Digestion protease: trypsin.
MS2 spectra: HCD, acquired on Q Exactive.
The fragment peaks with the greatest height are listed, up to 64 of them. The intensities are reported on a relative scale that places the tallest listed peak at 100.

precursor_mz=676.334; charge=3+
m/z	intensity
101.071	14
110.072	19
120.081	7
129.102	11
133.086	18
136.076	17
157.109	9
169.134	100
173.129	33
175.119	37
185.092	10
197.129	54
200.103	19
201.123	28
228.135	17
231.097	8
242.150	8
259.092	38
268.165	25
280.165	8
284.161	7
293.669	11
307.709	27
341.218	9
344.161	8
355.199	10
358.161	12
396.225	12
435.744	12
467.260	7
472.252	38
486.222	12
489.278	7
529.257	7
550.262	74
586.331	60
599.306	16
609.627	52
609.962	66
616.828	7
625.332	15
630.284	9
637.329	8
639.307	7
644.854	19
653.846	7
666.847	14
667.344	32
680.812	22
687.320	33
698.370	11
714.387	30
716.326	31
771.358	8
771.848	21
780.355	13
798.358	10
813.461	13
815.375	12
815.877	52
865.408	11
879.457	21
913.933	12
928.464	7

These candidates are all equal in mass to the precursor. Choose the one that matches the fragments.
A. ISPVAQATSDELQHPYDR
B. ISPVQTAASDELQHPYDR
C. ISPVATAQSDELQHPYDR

Choice A (ISPVAQATSDELQHPYDR).

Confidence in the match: 99%
Annotation: y1 175.119; y4 550.262; y5 687.320; y5^2+ 344.161; y6 815.375; y7 928.464; y8^2+ 529.257; y10^2+ 630.284; y11^2+ 680.812; y12^2+ 716.326; y13^2+ 780.355; y14^2+ 815.877; y15^2+ 865.408; y16^2+ 913.933; y16^3+ 609.627; b2 201.123; y1-H2O 157.109; y6-NH3 798.358; y13-H2O^2+ 771.358; y13-NH3^2+ 771.848; b3-H2O 280.165; a2 173.129; PVA internal 268.165; SPV internal 284.161; SPVA internal 355.199; DEL internal 358.161; PVAQ internal 396.225; PVAQA internal 467.260; DELQ internal 486.222; Imm-Q 101.071; Imm-H 110.072; Imm-Y 136.076; y16^3+ M+1 609.962